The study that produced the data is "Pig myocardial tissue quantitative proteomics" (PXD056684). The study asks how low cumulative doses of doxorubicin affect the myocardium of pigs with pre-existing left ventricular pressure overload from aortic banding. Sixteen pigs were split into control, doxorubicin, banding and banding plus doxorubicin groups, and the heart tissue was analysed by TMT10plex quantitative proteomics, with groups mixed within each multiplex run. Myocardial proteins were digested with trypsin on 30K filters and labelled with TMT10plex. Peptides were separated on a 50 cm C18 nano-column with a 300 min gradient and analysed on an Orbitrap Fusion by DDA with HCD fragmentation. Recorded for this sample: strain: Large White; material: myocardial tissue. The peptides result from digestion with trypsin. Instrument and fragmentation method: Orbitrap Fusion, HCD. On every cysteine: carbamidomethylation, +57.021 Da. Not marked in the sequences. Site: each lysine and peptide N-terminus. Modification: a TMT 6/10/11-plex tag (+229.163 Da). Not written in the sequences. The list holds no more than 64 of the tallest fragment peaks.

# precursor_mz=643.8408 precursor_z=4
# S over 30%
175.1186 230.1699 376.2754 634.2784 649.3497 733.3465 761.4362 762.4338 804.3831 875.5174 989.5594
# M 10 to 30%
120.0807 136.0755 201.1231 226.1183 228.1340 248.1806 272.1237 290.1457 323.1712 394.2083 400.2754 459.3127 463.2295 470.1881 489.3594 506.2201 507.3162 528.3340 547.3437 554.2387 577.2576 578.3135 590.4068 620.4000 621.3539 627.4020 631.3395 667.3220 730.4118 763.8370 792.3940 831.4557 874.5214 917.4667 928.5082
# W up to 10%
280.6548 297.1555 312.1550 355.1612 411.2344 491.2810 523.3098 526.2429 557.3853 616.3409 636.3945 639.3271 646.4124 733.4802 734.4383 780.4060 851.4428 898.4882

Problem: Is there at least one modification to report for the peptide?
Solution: No reportable modification.

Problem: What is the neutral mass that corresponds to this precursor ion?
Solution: 2571.334 Da, calculated as (m/z − 1.00728) × 4.

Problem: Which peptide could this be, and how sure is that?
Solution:
- NFSAIINPPQACILAVGASEDR (confidence 99%)

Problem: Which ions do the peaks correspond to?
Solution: 175.1186 -> y1, 290.1457 -> y2, 506.2201 -> y4, 577.2576 -> y5, 634.2784 -> y6, 733.3465 -> y7, 804.3831 -> y8, 917.4667 -> y9, 792.3940 -> y15²⁺, 491.2810 -> b2, 578.3135 -> b3, 649.3497 -> b4, 762.4338 -> b5, 875.5174 -> b6, 989.5594 -> b7, 631.3395 -> b4-H2O, 621.3539 -> a4, 734.4383 -> a5, 226.1183 -> internal PQ, 228.1340 -> internal IN, 297.1555 -> internal PQA, 323.1712 -> internal PPQ, 394.2083 -> internal PPQA, 554.2387 -> internal PPQAC, 667.3220 -> internal PPQACI, 120.0807 -> Imm-F, 230.1699 -> tag ion
Another precursor seems to contribute: AVFVDLEPTVIDEVR [z=3] - 400.2754 -> b2, 547.3437 -> b3, 646.4124 -> b4, 730.4118 -> y6, 761.4362 -> b5, 831.4557 -> y7, 874.5214 -> b6, 928.5082 -> y8